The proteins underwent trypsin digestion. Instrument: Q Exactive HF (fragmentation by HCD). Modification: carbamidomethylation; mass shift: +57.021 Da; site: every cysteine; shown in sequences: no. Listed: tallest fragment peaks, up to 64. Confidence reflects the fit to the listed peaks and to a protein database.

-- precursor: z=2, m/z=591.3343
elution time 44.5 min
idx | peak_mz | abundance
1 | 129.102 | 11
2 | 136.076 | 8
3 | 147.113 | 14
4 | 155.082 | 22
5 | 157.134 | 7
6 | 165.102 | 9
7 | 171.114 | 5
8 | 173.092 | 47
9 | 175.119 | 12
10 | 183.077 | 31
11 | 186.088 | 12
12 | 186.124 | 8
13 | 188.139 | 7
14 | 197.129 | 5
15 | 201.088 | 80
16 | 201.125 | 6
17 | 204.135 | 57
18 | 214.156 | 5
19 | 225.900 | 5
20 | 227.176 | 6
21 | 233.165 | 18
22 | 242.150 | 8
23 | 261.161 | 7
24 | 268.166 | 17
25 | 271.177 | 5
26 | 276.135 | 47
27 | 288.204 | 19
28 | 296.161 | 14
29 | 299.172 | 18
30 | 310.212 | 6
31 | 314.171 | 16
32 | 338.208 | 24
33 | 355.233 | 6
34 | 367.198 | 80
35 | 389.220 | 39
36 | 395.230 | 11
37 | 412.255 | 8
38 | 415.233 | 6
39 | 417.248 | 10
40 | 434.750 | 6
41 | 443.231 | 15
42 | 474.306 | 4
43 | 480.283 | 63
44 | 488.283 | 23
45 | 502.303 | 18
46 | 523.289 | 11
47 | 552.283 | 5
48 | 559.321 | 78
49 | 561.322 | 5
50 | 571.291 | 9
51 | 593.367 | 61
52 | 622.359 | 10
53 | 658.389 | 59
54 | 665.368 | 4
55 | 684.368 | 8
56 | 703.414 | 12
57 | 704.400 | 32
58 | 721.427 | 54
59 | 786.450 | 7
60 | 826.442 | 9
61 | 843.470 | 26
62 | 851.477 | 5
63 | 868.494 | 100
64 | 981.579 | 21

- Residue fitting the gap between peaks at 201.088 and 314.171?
  The gap equals 113.083 and corresponds to leucine or isoleucine (L/I), which has a residue mass of 113.084.

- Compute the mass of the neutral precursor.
  From (m/z − 1.00728) × 2 we get 1180.654 Da.

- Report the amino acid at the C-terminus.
  The residue is lysine (K).

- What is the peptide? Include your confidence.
  EAIFQILYGK
Chance of being right: 0.99

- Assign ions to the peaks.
  129.102 is y1-H2O, 136.076 is Imm-Y, 147.113 is y1, 173.092 is a2, 183.077 is b2-H2O, 186.124 is y2-H2O, 201.088 is b2, 204.135 is y2, 214.156 is int QI-CO, 227.176 is int IL, 233.165 is int IF-CO, 242.150 is int QI, 261.161 is int IF, 276.135 is int FQ, 296.161 is b3-H2O, 314.171 is b3, 355.233 is int QIL, 367.198 is y3, 389.220 is int IFQ, 434.750 is y7(2+), 443.231 is b4-H2O, 480.283 is y4, 502.303 is int IFQI, 571.291 is b5-H2O, 593.367 is y5, 684.368 is b6-H2O, 704.400 is y6-NH3, 721.427 is y6, 868.494 is y7, 981.579 is y8

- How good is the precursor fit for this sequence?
  The m/z should be 591.3319 in theory, so the error is +4.1 ppm.

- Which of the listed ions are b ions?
  b2 and b3.

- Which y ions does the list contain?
  y1, y2, y3, y4, y5, y6, y7 and y8.